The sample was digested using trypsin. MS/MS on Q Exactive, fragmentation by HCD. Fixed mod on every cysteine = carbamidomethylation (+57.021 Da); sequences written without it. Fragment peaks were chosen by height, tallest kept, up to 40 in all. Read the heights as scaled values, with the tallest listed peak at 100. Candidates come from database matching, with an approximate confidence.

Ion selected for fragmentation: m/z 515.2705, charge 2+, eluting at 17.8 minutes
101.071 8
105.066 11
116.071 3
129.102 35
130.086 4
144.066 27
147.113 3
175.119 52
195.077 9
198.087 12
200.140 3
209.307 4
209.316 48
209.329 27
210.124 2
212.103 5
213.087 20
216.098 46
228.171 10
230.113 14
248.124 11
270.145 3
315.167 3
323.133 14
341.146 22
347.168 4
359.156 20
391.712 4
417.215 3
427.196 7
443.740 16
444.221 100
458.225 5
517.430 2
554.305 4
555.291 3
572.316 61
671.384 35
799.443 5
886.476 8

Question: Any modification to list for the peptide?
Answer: Yes. Reportable: acetylation on the N-terminus.

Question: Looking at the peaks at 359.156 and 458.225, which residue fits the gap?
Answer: The spacing comes out at 99.069. That corresponds to valine (V), residue mass 99.068.

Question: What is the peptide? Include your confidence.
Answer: (ac)-TSQVKPGDR (prob. 99%)

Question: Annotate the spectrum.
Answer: y1 175.12, y3 347.17, y4 444.22, y5 572.32, y6 671.38, y7 799.44, y8 886.48, y8++ 443.74, b1 144.07, b3 359.16, b4 458.23, y4-NH3 427.20, y5-H2O 554.31, y5-NH3 555.29, y7-NH3++ 391.71, b2-H2O 213.09, b3-H2O 341.15, a1 116.07, int SQ-H2O 198.09, int SQ 216.10, int VK 228.17, int SQV 315.17, immonium Q 101.07

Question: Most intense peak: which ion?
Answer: The peak at m/z 444.221 belongs to y4, i.e. the last 4 residues (PGDR), charge 1+.

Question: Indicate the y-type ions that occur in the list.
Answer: y1, y3, y4, y5, y6, y7 and y8.

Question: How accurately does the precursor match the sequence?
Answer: Expected m/z 515.2698; deviation +1.3 ppm.

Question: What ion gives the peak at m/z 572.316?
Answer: m/z 572.316 is due to y5, that is, the last 5 residues (KPGDR), charge 1+.